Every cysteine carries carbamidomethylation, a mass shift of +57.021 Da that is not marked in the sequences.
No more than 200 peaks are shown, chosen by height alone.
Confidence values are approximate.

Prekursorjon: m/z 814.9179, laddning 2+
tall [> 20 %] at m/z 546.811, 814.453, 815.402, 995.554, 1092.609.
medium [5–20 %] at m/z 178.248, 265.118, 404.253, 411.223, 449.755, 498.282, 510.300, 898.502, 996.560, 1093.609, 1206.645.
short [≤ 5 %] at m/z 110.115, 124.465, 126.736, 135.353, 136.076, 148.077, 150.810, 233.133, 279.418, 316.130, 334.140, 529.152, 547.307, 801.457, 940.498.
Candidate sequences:
#1 YTSANPPPPTELVSR: highly likely
Modifications: none
Monoisotopic mass: 1627.8206 Da
Matched intensity: 50%
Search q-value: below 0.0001
Protein: Protein kinase domain-containing protein (kin-36, O44561)
Organism: Caenorhabditis elegans
Neutral mass: 1627.821 Da
Order not shown by the fragments: Y1-T2, S3-A4, P9-R15
Peak identities: 136.076 is Y immonium | 265.118 is b2 | 334.140 is b3-18 | 449.755 is y8^2 | 498.282 is y9^2 | 546.811 is y10^2 | 801.457 is y7 | 898.502 is y8 | 995.554 is y9 | 996.560 is y9 M+1 | 1092.609 is y10 | 1093.609 is y10 M+1 | 1206.645 is y11

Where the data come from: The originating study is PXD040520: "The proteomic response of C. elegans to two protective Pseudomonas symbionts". Organism of origin: Caenorhabditis elegans. Sample conditions: material: whole body; genotype: wild type; treatment: Escherichia coli OP50 (control); time: 12 h post L4 (young adult); medium: peptone-free medium plates. For digestion, trypsin was used. MS2 spectra: HCD, acquired on Orbitrap Fusion Lumos.